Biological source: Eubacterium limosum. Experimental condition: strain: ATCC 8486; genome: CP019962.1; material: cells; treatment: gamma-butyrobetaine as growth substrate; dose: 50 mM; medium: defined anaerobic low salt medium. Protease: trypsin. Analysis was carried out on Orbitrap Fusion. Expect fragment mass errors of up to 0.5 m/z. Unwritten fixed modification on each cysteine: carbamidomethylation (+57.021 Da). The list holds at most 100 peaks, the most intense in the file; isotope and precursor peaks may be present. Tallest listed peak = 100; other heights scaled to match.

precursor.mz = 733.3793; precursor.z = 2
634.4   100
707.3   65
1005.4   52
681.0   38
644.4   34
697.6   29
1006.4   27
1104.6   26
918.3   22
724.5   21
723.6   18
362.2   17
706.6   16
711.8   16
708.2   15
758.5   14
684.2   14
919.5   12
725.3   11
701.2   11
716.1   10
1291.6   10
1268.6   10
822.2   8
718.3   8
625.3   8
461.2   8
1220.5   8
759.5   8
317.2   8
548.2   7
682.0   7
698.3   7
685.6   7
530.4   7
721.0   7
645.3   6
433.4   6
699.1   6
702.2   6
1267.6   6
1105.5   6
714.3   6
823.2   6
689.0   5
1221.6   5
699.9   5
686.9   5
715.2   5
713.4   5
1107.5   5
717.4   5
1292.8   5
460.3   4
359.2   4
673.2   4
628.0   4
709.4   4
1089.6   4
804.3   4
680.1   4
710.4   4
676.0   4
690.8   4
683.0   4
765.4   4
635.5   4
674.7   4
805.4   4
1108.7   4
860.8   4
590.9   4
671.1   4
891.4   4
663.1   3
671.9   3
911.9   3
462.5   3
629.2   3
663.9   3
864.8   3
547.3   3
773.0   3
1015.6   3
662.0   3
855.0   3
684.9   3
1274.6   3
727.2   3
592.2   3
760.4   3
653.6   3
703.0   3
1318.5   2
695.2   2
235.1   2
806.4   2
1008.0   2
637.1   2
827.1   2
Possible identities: {"VVYVSCNPSTLAR": 0.99}
Mods: only the fixed ones | Chemical formula: C63H104N18O20S | Bond coverage: 11 of 12 | Order not shown by the fragments: L11-A12
Ion assignments:
y3+: 359.2
b3+: 362.2
y4+: 460.3
b4+: 461.2
y5+: 547.3
b5+: 548.2
y11-H2O++: 625.3
y11++: 634.4
y6+: 644.4
y6+ iso1: 645.3
y12++: 684.2
precursor-H2O++: 724.5
y7+: 758.5
y7+ iso1: 759.5
b7-H2O+: 804.3
b7+: 822.2
b7+ iso1: 823.2
a8+: 891.4
y8+: 918.3
b8+: 919.5
y9+: 1005.4
b10-H2O+: 1089.6
y10+: 1104.6
y10+ iso1: 1105.5
b10+: 1107.5
b10+ iso1: 1108.7
y11+: 1267.6
b12-NH3+: 1274.6
b12+: 1291.6
b12+ iso1: 1292.8